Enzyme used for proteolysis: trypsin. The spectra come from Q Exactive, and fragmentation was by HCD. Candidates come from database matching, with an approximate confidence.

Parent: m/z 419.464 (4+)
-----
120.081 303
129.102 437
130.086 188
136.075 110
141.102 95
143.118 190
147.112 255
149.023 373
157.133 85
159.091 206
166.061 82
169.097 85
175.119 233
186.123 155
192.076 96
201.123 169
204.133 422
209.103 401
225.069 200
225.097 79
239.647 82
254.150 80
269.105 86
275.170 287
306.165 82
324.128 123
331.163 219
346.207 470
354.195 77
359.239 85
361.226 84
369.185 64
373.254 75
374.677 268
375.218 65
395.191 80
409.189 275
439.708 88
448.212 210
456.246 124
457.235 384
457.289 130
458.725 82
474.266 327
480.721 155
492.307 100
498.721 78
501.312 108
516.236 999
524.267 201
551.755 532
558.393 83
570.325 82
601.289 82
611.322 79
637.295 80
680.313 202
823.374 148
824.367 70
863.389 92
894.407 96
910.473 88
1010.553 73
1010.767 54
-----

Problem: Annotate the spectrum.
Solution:
- 147.112: y1
- 204.133: y2
- 275.170: y3
- 346.207: y4
- 474.266: y5
- 209.103: b2
- 324.128: b3
- 680.313: b6
- 409.189: b7++
- 458.725: b8++
- 516.236: b9++
- 551.755: b10++
- 601.289: b11++
- 129.102: y1-H2O
- 130.086: y1-NH3
- 186.123: y2-H2O
- 457.235: y5-NH3
- 159.091: W immonium

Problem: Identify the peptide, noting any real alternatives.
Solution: AHDGWLHVDAVQAAGK
Match confidence: 99%

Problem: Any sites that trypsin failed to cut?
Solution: No missed cleavages.